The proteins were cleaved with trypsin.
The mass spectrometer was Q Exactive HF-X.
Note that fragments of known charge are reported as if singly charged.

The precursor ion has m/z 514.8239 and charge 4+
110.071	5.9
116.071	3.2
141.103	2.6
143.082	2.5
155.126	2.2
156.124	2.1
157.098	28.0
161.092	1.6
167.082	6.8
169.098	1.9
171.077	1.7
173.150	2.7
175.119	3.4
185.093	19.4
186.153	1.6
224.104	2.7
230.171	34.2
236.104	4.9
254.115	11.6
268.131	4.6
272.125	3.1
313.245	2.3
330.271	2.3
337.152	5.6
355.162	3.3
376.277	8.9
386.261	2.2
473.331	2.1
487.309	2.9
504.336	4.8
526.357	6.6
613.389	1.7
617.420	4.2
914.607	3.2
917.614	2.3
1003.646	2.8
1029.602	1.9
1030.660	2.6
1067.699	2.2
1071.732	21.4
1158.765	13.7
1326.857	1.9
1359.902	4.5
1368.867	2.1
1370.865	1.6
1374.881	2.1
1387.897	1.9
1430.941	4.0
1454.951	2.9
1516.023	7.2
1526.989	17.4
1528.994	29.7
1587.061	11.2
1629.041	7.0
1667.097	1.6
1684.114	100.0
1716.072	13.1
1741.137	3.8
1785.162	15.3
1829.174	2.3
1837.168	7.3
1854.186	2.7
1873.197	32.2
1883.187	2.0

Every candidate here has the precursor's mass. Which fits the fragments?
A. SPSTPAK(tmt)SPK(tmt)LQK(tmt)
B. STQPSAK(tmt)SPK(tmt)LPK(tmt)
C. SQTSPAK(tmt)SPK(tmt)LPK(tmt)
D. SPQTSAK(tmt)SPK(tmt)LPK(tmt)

It is A, SPSTPAK(tmt)SPK(tmt)LQK(tmt). A count of matched b and y ions gives 11 for A, 2 for B, 2 for C and 3 for D.

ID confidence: firm
Peak annotations:
* 141.10 = internal PA-CO
* 157.10 = a(2)
* 167.08 = b(2)-H2O
* 169.10 = internal PA
* 185.09 = b(2)
* 230.17 = cleaved tag
* 254.12 = b(3)-H2O
* 272.13 = b(3)
* 355.16 = b(4)-H2O
* 376.28 = y(1)
* 487.31 = y(2)-NH3
* 504.34 = y(2)
* 526.36 = internal PAK(tmt)
* 613.39 = internal PAK(tmt)S
* 617.42 = y(3)
* 1067.70 = internal PAK(tmt)SPK(tmt)
* 1071.73 = y(5)
* 1158.77 = y(6)
* 1516.02 = y(7)
* 1587.06 = y(8)
* 1667.10 = y(9)-NH3
* 1684.11 = y(9)
* 1785.16 = y(10)
* 1854.19 = y(11)-H2O